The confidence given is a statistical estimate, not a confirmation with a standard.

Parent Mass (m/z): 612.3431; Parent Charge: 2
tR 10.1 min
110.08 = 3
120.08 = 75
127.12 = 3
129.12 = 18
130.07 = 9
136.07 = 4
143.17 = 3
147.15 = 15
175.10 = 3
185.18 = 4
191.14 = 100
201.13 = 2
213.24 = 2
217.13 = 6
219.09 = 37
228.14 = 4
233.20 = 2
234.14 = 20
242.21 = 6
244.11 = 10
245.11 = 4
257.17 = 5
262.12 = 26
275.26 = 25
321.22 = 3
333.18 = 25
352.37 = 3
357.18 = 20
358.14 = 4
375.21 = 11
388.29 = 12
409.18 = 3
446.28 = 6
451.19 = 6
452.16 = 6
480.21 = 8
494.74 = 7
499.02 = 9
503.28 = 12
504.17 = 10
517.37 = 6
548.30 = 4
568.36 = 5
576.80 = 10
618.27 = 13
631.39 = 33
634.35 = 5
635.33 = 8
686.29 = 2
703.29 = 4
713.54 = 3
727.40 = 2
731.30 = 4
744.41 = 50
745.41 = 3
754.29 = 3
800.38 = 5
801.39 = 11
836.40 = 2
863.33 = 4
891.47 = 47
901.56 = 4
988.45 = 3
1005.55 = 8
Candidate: AFNFLNEIKK
Confidence in the match: 99%
Could also be: -
Mods: none
Calculated mass: 1222.6710 Da
Bonds covered: 9 of 9
Explained peaks: y1 147.15; y2 275.26; y3 388.29; y4 517.37; y5 631.39; y6 744.41; y7 891.47; y7²⁺ 446.28; y8 1005.55; y8²⁺ 503.28; y9²⁺ 576.80; b2 219.09; b3 333.18; b4 480.21; b7 836.40; y1-H2O 129.12; y2-H2O 257.17; y6-NH3 727.40; y8-NH3 988.45; b2-H2O 201.13; a2 191.14; a4 452.16; imm(F) 120.08; y6 iso1 745.41

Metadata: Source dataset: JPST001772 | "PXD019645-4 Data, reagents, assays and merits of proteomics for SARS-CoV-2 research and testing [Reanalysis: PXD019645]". The protease here was trypsin. Mass spectrometer: Orbitrap Fusion Lumos. Low-resolution MS/MS; allow 0.5 m/z on fragment masses.